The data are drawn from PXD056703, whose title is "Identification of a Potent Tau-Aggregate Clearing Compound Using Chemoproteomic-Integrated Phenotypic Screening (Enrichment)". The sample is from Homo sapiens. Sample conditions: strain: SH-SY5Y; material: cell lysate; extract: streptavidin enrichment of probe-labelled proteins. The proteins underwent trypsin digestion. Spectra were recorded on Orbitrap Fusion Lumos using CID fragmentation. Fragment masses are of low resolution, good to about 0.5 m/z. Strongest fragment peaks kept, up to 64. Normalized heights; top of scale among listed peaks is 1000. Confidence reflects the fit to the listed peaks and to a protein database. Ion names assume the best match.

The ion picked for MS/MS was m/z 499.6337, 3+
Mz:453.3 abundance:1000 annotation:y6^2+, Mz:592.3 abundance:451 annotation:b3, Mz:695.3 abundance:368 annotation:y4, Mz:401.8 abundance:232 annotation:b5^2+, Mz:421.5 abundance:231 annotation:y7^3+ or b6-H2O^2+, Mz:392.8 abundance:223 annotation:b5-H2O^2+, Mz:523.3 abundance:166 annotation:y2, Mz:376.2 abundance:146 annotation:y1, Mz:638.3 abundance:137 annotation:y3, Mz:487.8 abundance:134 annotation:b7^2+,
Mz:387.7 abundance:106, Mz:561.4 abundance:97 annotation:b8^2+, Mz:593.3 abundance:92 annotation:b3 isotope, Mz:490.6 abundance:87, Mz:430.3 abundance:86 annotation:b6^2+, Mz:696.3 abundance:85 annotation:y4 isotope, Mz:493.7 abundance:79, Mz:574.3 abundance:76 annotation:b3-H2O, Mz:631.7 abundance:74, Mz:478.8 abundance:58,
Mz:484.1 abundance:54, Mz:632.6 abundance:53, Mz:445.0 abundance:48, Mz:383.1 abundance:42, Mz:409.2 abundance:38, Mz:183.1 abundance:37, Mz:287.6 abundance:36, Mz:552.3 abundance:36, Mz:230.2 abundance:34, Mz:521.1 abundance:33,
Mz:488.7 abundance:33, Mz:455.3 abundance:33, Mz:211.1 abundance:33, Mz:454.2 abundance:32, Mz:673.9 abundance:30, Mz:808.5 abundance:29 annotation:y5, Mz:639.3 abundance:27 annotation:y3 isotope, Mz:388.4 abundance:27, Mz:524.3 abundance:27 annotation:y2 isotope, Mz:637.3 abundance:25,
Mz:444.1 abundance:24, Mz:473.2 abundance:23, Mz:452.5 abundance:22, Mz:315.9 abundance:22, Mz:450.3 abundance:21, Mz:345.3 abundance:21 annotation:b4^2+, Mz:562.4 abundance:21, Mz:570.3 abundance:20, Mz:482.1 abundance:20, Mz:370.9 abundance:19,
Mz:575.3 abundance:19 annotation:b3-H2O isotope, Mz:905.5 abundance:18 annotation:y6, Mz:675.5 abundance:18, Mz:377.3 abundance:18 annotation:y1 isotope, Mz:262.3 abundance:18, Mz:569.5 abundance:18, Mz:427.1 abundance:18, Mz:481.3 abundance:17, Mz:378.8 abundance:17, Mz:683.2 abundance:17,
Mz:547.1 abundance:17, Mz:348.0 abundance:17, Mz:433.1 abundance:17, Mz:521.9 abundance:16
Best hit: FSK(+229.16)PIGDFK(+229.16)
Confidence: almost certain
Mods: a TMT 6/10/11-plex tag on K3 and a TMT 6/10/11-plex tag on K9
Elemental formula: C66[13C]8H115N13[15N]2O17
Mass error: -0.8 ppm
Cleavages seen: 6 of 8
Species: Homo sapiens
Order taken from the database: F1-K3